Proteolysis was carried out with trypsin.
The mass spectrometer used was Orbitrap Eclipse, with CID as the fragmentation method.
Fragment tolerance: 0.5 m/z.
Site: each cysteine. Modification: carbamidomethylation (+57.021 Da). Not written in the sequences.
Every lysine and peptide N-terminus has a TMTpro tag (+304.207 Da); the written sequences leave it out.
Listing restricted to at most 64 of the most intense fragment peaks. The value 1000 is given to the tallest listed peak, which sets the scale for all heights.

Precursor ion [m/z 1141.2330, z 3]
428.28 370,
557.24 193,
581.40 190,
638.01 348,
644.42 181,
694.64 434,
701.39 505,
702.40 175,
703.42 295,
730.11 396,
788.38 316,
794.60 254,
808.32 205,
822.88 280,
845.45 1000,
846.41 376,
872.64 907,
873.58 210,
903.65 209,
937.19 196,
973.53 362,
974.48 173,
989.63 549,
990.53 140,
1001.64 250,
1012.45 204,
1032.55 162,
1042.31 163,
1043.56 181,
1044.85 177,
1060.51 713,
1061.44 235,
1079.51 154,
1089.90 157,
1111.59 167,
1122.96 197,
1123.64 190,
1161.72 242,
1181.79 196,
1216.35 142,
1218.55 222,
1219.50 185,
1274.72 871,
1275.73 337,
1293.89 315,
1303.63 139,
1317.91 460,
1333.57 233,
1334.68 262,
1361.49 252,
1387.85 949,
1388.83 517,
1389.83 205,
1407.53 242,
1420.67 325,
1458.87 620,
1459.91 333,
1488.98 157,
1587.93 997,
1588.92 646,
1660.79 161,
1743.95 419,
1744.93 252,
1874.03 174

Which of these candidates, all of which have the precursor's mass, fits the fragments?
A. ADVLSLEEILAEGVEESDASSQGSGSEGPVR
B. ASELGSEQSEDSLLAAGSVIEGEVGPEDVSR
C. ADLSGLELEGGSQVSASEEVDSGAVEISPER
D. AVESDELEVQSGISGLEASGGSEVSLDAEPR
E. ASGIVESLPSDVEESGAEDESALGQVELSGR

Option A.

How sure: high, 99%
Assignments:
428.28	y4
557.24	y5
644.42	y6
701.39	y7
788.38	y8
845.45	y9
973.53	y10
1060.51	y11
1218.55	y13
1333.57	y14
1420.67	y15
703.42	b4
903.65	b6
1032.55	b7
1161.72	b8
581.40	b8++
1274.72	b9
638.01	b9++
1387.85	b10
1458.87	b11
730.11	b11++
1587.93	b12
794.60	b12++
1743.95	b14
872.64	b14++
937.19	b15++
1001.64	b16++
1181.79	b20++
1317.91	b23++
1361.49	b24++
1043.56	y11-NH3
1216.35	b21-H2O++
1488.98	b27-H2O++
702.40	y7 M+1
846.41	y9 M+1
974.48	y10 M+1
1061.44	y11 M+1
1219.50	y13 M+1
1275.73	b9 M+1
1388.83	b10 M+1
1459.91	b11 M+1
1588.92	b12 M+1
1744.93	b14 M+1